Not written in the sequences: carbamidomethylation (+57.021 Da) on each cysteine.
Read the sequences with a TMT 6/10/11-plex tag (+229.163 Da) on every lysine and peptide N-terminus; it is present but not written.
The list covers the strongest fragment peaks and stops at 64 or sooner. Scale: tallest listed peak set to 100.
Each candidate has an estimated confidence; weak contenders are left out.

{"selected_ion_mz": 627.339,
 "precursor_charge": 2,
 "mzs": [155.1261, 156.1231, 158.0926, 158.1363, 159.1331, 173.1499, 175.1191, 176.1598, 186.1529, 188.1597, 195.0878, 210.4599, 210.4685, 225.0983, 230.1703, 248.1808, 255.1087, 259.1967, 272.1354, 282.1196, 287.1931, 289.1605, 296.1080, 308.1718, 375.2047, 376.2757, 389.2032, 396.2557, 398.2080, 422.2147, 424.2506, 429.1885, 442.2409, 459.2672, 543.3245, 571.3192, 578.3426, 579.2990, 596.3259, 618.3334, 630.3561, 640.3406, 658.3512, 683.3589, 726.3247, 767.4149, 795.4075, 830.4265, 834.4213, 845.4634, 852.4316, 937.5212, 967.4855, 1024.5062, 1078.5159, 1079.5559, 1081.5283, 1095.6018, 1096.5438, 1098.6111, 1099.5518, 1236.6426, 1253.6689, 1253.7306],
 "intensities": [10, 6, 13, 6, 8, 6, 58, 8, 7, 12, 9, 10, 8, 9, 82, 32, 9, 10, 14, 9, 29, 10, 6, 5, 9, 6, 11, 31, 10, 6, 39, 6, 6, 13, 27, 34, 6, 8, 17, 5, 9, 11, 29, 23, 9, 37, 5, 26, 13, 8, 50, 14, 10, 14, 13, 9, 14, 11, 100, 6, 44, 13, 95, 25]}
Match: GHFSHGLNR (0.99)
Molecular formula: C52[13C]4H85N18[15N]O14; Calculated mass: 1252.6628 Da; Cleavages seen: 8 of 8; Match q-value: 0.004; Precursor neutral mass: 1252.663 Da; Order not shown by the fragments: none
Annotated peaks:
175.1191 → y1
289.1605 → y2
459.2672 → y4
596.3259 → y5
683.3589 → y6
830.4265 → y7
967.4855 → y8
287.1931 → b1
424.2506 → b2
571.3192 → b3
658.3512 → b4
795.4075 → b5
398.2080 → b5 2+
852.4316 → b6
1079.5559 → b8
158.0926 → y1-NH3
272.1354 → y2-NH3
442.2409 → y4-NH3
579.2990 → y5-NH3
640.3406 → b4-H2O
389.2032 → b5-H2O 2+
834.4213 → b6-H2O
259.1967 → a1
396.2557 → a2
543.3245 → a3
630.3561 → a4
767.4149 → a5
618.3334 → parent-H2O 2+
1253.6689 → parent
195.0878 → int. HG
225.0983 → int. SH
282.1196 → int. SHG
308.1718 → int. HGL
422.2147 → int. HGLN
429.1885 → int. FSHG
230.1703 → whole tag

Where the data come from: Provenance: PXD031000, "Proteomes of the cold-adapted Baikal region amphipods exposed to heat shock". The sample: organism: Eulimnogammarus cyaneus; material: whole body; mixed conditions: heat shock (24.6 °C, 24 h), control 6 °C before and after exposition, pooled reference. The peptides result from digestion with trypsin. The instrument used was Q Exactive. Processing: isotope clusters collapsed and converted to charge 1; other peaks left as measured.